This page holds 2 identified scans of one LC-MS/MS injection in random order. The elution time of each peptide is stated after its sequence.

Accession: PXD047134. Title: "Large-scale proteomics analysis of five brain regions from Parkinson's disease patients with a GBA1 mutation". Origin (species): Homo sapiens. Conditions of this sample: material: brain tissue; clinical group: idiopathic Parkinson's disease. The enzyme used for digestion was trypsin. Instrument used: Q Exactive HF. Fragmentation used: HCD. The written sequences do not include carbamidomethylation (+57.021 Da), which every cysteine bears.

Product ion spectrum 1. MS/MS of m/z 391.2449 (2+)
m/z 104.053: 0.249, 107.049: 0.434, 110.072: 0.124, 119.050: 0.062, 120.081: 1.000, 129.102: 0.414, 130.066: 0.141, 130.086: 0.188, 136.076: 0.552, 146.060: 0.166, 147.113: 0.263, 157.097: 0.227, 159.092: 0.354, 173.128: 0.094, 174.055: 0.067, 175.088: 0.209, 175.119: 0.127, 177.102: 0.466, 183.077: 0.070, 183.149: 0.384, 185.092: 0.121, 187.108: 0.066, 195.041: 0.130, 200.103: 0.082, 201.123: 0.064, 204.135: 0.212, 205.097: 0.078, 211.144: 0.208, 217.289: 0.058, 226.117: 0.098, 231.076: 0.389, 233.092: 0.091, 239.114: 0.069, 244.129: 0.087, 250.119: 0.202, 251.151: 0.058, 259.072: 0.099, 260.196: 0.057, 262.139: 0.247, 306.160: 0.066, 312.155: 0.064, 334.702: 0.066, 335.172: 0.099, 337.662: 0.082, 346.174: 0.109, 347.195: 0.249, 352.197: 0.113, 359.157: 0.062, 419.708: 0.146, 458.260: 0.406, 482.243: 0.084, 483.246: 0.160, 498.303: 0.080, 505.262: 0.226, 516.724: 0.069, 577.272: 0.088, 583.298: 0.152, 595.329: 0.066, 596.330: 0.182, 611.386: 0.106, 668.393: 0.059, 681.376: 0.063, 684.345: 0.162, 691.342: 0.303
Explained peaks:
* 129.102 = y1-H2O
* 130.086 = y1-NH3
* 147.113 = y1
* 183.149 = a2
* 211.144 = b2
* 244.129 = y2-H2O
* 262.139 = y2
* 334.702 = y6 2+
* 458.260 = y4
* 668.393 = y6
Peptide: LPIPVDK (confidence 98%)
tR = 76.8 min

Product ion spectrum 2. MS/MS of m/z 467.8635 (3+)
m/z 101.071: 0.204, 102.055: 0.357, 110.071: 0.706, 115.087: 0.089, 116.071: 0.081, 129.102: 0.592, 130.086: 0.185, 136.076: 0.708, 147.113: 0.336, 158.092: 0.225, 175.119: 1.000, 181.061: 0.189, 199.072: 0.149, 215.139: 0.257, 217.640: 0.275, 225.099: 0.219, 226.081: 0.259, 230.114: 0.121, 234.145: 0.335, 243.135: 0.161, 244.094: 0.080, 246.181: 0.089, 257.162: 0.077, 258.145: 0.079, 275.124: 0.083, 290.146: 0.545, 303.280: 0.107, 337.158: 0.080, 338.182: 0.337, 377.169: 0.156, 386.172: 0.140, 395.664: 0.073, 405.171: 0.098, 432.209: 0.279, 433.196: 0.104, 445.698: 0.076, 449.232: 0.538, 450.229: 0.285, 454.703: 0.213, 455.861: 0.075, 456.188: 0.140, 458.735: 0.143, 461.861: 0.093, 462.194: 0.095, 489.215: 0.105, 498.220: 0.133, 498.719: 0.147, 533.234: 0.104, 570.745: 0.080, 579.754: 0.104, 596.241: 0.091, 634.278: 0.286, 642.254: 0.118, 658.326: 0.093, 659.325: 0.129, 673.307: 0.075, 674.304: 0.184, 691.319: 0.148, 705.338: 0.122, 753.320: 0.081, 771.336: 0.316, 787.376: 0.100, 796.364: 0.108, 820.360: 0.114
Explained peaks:
* 101.071 = immonium Q
* 102.055 = a1
* 110.071 = immonium H
* 136.076 = immonium Y
* 158.092 = y1-NH3
* 175.119 = y1
* 225.099 = int(SH)
* 226.081 = b2-H2O
* 230.114 = int(TQ)
* 244.094 = b2
* 275.124 = int(HH)
* 290.146 = y2
* 377.169 = y6-H2O 2+
* 386.172 = y6 2+
* 405.171 = y3
* 445.698 = y7-H2O 2+
* 454.703 = y7 2+
* 461.861 = parent-H2O 3+
* 462.194 = parent-NH3 3+
* 489.215 = y8-H2O 2+
* 498.220 = y8 2+
* 498.719 = y8 2+ iso1
* 533.234 = y4
* 570.745 = y9-H2O 2+
* 579.754 = y9 2+
* 634.278 = y5
* 753.320 = y6-H2O
* 771.336 = y6
Peptide: ENYSHHTQDDR (confidence 99%)
tR = 14.3 min